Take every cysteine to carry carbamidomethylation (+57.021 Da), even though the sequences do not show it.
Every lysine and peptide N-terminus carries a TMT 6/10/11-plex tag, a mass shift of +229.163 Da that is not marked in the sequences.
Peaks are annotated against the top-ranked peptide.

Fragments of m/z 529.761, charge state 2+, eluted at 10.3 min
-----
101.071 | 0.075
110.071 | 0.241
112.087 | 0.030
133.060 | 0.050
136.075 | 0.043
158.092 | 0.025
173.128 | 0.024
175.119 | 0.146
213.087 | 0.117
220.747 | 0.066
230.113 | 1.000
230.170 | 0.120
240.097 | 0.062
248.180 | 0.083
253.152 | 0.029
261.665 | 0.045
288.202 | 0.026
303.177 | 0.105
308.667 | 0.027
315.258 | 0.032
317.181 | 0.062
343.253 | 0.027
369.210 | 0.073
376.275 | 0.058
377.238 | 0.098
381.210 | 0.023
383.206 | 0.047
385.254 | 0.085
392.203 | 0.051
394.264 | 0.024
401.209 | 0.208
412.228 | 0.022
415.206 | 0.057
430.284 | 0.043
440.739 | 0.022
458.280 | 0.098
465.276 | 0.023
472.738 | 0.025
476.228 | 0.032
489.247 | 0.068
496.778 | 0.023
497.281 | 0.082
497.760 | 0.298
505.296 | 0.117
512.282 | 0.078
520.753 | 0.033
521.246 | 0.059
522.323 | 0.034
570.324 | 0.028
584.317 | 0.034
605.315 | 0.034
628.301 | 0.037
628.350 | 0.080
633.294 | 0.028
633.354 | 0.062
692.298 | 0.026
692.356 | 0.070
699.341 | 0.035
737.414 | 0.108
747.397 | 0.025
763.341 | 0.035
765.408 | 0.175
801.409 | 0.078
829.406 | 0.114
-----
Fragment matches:
- 110.07: imm H
- 133.06: y1
- 213.09: y2-NH3
- 230.11: y2
- 230.17: tag ion
- 315.26: a1
- 343.25: b1
- 415.21: b5++
- 430.28: a2
- 458.28: b2
- 497.76: p-CH4SO++
- 520.75: p-H2O++
- 521.25: p-NH3++
- 605.32: b3
- 628.35: b4-CH4SO
- 765.41: b5-CH4SO
- 801.41: a5
- 829.41: b5
Call: IDM[Oxidation]SHPN
Chance of being right: 99%
Mods: oxidation on M3; Formula: C41[13C]4H72N11[15N]O15S; Theoretical neutral mass: 1057.5065 Da; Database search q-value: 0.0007; Source protein: Glutamine--tRNA ligase (glnS, A0ABX6NML9); Position in protein: 181-187; Protein's organism: Oceanidesulfovibrio marinus; Observed mass: 1057.507 Da; Order taken from the database: S4-H5

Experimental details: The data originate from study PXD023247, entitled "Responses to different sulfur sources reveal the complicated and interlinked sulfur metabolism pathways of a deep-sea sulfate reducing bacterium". Derived from Oceanidesulfovibrio marinus. Experimental condition: run type: fraction series; strain: CS1; material: cells. Cleaved with trypsin. MS2 spectra: HCD, acquired on Q Exactive Plus.